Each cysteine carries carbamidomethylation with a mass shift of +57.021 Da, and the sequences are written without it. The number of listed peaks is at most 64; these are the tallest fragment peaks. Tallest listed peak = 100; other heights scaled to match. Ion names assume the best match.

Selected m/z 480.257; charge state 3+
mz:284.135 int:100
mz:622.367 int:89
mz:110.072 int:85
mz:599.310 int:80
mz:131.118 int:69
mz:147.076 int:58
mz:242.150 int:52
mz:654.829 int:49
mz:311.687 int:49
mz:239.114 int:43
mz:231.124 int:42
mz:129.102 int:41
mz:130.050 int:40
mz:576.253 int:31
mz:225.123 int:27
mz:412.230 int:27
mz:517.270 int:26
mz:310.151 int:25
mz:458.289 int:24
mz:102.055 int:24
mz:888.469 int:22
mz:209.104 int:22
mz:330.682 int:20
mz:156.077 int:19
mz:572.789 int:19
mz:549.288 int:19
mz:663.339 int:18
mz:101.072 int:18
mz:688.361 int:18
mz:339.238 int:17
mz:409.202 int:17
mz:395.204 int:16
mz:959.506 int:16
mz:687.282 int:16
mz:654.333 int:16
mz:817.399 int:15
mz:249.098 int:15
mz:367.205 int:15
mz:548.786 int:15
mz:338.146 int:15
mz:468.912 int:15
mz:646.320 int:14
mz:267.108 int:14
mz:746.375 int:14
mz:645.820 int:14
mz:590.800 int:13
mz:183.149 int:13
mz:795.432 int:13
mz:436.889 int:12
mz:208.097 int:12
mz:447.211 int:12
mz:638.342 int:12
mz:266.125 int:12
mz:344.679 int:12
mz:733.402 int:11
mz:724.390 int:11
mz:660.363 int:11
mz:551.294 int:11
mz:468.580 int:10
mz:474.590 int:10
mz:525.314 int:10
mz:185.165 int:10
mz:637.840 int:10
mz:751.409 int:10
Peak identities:
147.076 y1 +Q
284.135 y2 +H
412.230 y3 +K
525.314 y4 +I
622.367 y5 +P
311.687 y5^2
751.409 y6 +E
888.469 y7 +H
959.506 y8 +A
548.786 y9^2 +H
599.310 y10^2 +T
663.339 y11^2 +Q
242.150 b2 +LQ
551.294 b5 +THA
344.679 b6^2 +H
817.399 b7 +E
409.202 b7^2
130.050 y1-NH3
266.125 y2-H2O
267.108 y2-NH3
395.204 y3-NH3
733.402 y6-H2O
367.205 y6-H2O^2
590.800 y10-NH3^2
654.333 y11-H2O^2
654.829 y11-NH3^2
225.123 b2-NH3
637.840 b11-H2O^2
209.104 int. HA
239.114 int. TH
310.151 int. THA
338.146 int. AHE
339.238 int. PIK
447.211 int. THAH
101.072 Imm-Q
102.055 Imm-E
110.072 Imm-H
549.288 y9^2 isotope
638.342 b11-H2O^2 isotope
Peptide call: LQTHAHEPIKHQ (prob. 99%)
PTMs: none | Formula: C63H99N21O18 | Bonds covered: 11 of 11 | Protein's organism: Burkholderia thailandensis | Peptide ends: one end was not made by the enzyme

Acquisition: Species listed for the study: Homo sapiens and Burkholderia thailandensis. Proteins were digested with trypsin. Instrument: Q Exactive.